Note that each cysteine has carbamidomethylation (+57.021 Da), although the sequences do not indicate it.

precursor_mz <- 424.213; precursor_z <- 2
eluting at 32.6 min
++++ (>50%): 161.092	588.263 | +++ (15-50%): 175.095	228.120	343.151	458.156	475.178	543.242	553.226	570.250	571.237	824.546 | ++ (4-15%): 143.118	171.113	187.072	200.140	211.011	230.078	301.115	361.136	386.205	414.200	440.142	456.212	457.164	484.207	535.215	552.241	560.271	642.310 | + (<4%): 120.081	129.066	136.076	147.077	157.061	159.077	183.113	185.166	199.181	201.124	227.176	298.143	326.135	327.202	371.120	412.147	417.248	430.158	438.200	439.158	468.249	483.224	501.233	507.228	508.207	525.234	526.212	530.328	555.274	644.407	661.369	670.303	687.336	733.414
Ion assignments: 143.12 = internal VA-CO | 147.08 = a2 | 157.06 = b2-H2O | 159.08 = internal SA | 161.09 = y2 | 171.11 = internal VA | 187.07 = internal AD | 230.08 = internal DN | 301.12 = internal ADN | 327.20 = internal NLV | 361.14 = b4 | 414.20 = internal ADNL | 457.16 = b5-H2O | 458.16 = b5-NH3 | 475.18 = b5 | 560.27 = a6 | 570.25 = b6-H2O | 571.24 = b6-NH3 | 588.26 = b6 | 670.30 = b7-NH3 | 687.34 = b7
Suggested sequence: SSADNLVAA
Confidence: fairly confident
Also possible: n/a
Formula: C34H58N10O15
Calculated monoisotopic mass: 846.4083 Da
Explained intensity: 56%
Source protein: Cold-shock family protein (BruAb1_1486, Q57C20)
Protein's organism: Brucella abortus
Neutral mass: 846.411 Da
Stretches of unproven order: S1-D4

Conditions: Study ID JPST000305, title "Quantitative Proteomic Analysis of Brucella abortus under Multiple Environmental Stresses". The sample originates from Brucella abortus. Digest: trypsin. Data were collected on Q Exactive.